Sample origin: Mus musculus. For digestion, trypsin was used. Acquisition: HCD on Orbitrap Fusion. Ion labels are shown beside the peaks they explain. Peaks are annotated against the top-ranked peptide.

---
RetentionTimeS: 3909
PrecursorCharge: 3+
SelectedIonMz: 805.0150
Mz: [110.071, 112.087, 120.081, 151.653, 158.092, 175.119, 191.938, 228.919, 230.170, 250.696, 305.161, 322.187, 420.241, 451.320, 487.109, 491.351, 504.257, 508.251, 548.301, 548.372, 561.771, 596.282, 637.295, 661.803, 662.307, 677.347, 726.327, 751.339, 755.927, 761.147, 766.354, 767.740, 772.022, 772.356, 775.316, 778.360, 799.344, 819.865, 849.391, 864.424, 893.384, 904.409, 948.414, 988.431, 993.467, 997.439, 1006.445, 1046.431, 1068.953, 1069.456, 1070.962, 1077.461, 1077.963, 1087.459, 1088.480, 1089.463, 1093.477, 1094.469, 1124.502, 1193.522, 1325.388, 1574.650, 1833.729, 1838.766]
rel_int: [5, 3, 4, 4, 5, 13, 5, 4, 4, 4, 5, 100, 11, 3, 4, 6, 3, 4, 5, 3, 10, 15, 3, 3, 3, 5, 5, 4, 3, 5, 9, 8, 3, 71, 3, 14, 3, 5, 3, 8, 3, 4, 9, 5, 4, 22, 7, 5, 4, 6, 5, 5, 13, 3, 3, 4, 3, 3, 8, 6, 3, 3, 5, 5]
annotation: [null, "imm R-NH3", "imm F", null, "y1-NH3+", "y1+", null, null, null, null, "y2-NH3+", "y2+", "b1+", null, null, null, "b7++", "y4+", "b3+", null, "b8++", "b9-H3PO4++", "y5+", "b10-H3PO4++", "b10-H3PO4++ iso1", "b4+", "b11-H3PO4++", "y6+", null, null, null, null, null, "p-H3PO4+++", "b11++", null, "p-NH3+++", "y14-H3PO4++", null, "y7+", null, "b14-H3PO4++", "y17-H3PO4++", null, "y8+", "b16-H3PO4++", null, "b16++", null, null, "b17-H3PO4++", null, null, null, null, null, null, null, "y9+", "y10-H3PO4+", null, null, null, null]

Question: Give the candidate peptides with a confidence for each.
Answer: [TMTpro]-DGAESSRDS[Phospho]MEINEADFR 98%

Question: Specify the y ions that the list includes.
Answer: y1, y2, y4, y5, y6, y7, y8 and y9.

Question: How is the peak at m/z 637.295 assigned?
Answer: Peak m/z 637.295 -> y5+: the last 5 residues (EADFR), charge 1+.

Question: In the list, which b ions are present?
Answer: b1, b3, b4, b7, b8, b11 and b16.